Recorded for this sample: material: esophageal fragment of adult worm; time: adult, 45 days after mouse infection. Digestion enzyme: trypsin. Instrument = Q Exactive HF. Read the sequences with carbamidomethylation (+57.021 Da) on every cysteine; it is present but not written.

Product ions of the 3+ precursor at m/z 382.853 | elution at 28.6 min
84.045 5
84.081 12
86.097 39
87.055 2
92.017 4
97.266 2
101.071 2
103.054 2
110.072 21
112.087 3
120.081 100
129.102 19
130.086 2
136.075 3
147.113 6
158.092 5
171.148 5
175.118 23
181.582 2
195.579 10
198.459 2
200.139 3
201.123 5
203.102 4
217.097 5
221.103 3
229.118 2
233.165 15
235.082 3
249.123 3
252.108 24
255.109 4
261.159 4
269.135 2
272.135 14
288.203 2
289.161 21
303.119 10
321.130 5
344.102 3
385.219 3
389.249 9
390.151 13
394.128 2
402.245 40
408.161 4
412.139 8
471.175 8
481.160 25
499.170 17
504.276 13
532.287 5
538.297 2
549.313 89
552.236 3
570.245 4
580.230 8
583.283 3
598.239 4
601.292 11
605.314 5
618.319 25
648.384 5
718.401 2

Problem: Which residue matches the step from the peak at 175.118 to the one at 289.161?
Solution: Difference 114.043, in line with asparagine (N) (residue mass 114.043).

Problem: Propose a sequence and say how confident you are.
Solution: HNCSVFINR (99%)

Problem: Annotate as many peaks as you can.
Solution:
86.097  imm. L/I
87.055  imm. N
110.072  imm. H
112.087  imm. R-NH3
120.081  imm. F
158.092  y1-NH3
175.118  y1
233.165  internal FI-CO
235.082  b2-NH3
252.108  b2
261.159  internal FI
272.135  y2-NH3
289.161  y2
385.219  y3-NH3
394.128  b3-H2O
402.245  y3
412.139  b3
471.175  a4
481.160  b4-H2O
499.170  b4
532.287  y4-NH3
549.313  y4
570.245  a5
580.230  b5-H2O
598.239  b5
648.384  y5

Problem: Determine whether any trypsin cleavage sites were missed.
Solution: Zero missed sites.